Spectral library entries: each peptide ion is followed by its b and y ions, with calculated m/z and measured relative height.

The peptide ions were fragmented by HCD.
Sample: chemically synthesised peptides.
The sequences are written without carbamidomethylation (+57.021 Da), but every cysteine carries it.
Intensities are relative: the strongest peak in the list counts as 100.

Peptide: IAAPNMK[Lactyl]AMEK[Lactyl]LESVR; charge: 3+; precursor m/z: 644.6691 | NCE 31
  175.119   100 y1
  185.128   62 b2
  245.635   1 y4(2+)
  256.166   11 b3
  274.187   7 y2
  302.177   9 y5(2+)
  361.219   46 y3
  399.713   23 b7(2+)
  402.235   12 y6(2+)
  435.231   10 b8(2+)
  467.261   15 b5
  490.262   63 y4
  532.276   4 y8(2+)
  565.273   1 b10(2+)
  598.302   13 b6
  603.346   71 y5
  790.395   14 y12(2+)
  798.418   16 b7
  803.462   26 y6
  869.455   28 b8
  874.440   3 y14(2+)
  879.444   1 b15(2+)
  932.505   38 y7
  1000.495   4 b9
  1063.545   43 y8
  1129.538   2 b10
  1134.582   33 y9
  1329.654   2 b11
  1334.698   4 y10
  1579.782   2 y12

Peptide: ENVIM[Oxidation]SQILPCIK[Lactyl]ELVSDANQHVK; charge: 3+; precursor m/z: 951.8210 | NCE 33
  147.113   8 y1
  244.093   77 b2
  246.181   5 y2
  343.161   60 b3
  348.693   1 y6(2+)
  383.240   21 y3
  406.206   2 y7(2+)
  449.723   2 y8(2+)
  456.245   15 b4
  499.257   2 y9(2+)
  511.299   5 y4
  555.799   1 y10(2+)
  603.281   11 b5
  625.342   11 y5
  690.313   3 b6
  696.379   35 y6
  720.378   5 y12(2+)
  811.406   21 y7
  818.371   11 b7
  898.438   100 y8
  931.455   19 b8
  997.506   57 y9
  1044.539   20 b9
  1110.590   41 y10
  1141.592   4 b10
  1172.082   2 b20(2+)
  1239.633   40 y11
  1439.749   32 y12
  1552.833   12 y13

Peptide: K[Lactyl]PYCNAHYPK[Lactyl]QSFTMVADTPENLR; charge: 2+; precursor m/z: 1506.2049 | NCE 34
  175.119   19 y1
  298.176   10 b2
  402.246   12 y3
  461.239   10 b3
  628.341   22 y5
  729.389   100 y6
  1014.521   12 y9
  1145.562   11 y10
  1305.586   11 b21(2+)
  1905.938   51 y16

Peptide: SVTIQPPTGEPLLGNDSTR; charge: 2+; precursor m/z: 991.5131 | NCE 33
  175.119   54 y1
  187.108   34 b2
  288.155   100 b3
  363.199   52 y3
  401.239   13 b4
  649.290   27 y6
  678.841   13 y13(2+)
  727.368   66 y14(2+)
  791.397   42 y15(2+)
  972.511   73 y9
  1158.575   12 y11
  1356.675   29 y13
  1453.728   91 y14

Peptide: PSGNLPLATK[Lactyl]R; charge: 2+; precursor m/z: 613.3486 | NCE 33
  175.119   8 y1
  185.092   11 b2
  242.114   4 b3
  356.156   22 b4
  375.235   2 y2
  379.232   5 y6(2+)
  469.241   9 b5
  476.283   3 y3
  547.320   4 y4
  660.404   5 y5
  757.457   100 y6
  870.541   7 y7
  984.584   3 y8
  1041.605   17 y9
  1128.637   20 y10

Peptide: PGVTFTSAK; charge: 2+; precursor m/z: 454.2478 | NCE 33
  147.113   41 y1
  155.081   100 b2
  218.150   21 y2
  254.150   20 b3
  305.182   36 y3
  355.198   8 b4
  377.211   4 y7(2+)
  406.230   38 y4
  502.266   3 b5
  553.298   27 y5
  654.346   54 y6
  753.414   23 y7
  810.436   95 y8

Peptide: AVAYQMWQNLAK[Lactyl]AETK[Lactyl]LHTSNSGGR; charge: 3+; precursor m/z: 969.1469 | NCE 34
  171.113   83 b2
  175.119   22 y1
  232.140   5 y2
  242.150   87 b3
  289.162   6 y3
  376.194   14 y4
  405.213   16 b4
  408.191   5 y8(2+)
  490.237   12 y5
  533.272   11 b5
  564.791   3 y10(2+)
  577.269   34 y6
  615.315   7 y11(2+)
  664.312   11 b6
  678.317   66 y7
  715.355   20 y13(2+)
  815.375   100 y8
  850.392   5 b7
  850.932   24 y15(2+)
  907.474   13 y16(2+)
  928.460   59 y9
  964.495   15 y17(2+)
  978.450   3 b8
  1028.525   15 y18(2+)
  1114.562   5 b18(2+)
  1121.564   23 y19(2+)
  1128.576   30 y10
  1187.084   11 y20(2+)
  1229.623   44 y11
  1251.114   5 y21(2+)
  1276.614   14 b11
  1358.666   40 y12
  1429.703   69 y13
  1476.730   15 b12
  1629.819   36 y14
  1700.856   22 y15
  1927.983   5 y17

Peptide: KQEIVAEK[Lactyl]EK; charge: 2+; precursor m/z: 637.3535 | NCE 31
  147.113   100 y1
  257.161   21 b2
  276.155   17 y2
  386.203   19 b3
  476.271   15 y3
  499.287   9 b4
  564.301   37 b9(2+)
  573.306   65 y9(2+)
  598.356   9 b5
  605.314   27 y4
  676.351   24 y5
  775.420   34 y6
  888.504   38 y7
  998.552   4 b8
  1017.546   39 y8
  1127.594   5 b9
  1145.605   28 y9

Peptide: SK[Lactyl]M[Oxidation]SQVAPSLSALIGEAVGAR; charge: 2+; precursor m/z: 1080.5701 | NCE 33
  175.119   10 y1
  246.156   2 y2
  288.155   23 b2
  303.178   5 y3
  402.246   1 y4
  435.191   12 b3
  473.283   7 y5
  522.223   4 b4
  602.326   2 y6
  650.281   4 b5
  659.347   14 y7
  749.350   6 b6
  772.431   6 y8
  820.387   4 b7
  885.515   5 y9
  956.552   4 y10
  1043.584   13 y11
  1156.668   4 y12
  1243.700   5 y13
  1340.753   100 y14
  1411.790   58 y15
  1510.859   20 y16
  1638.917   3 y17
  1725.949   8 y18

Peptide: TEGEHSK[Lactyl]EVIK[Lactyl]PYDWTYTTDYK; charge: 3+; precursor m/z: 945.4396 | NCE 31
  147.113   19 y1
  231.098   12 b2
  310.176   27 y2
  314.153   6 y5(2+)
  417.162   3 b4
  425.203   10 y3
  446.208   2 y7(2+)
  485.709   9 b8(2+)
  526.251   23 y4
  535.243   24 b9(2+)
  554.221   14 b5
  591.786   3 b10(2+)
  596.761   1 y9(2+)
  627.298   24 y5
  641.253   9 b6
  678.293   1 y10(2+)
  691.844   5 b11(2+)
  726.820   33 y11(2+)
  790.362   21 y6
  826.878   15 y12(2+)
  841.369   18 b7
  883.420   2 y13(2+)
  891.409   31 y7
  970.411   72 b8
  1069.480   91 b9
  1077.489   29 y8
  1097.533   1 y16(2+)
  1182.564   71 b10
  1192.516   28 y9
  1344.603   2 b21(2+)
  1355.579   11 y10
  1382.680   20 b11
  1452.632   100 y11
  1652.748   8 y12
  1765.832   1 y13

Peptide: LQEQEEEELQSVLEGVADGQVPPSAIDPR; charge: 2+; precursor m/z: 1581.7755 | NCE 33
  175.119   11 y1
  242.150   4 b2
  272.172   100 y2
  371.193   2 b3
  755.405   2 y7
  757.336   2 b6
  852.457   40 y8
  886.379   4 b7
  951.526   3 y9
  1015.421   4 b8
  1128.505   3 b9
  1136.606   6 y11
  1322.670   5 y13
  1478.760   3 y15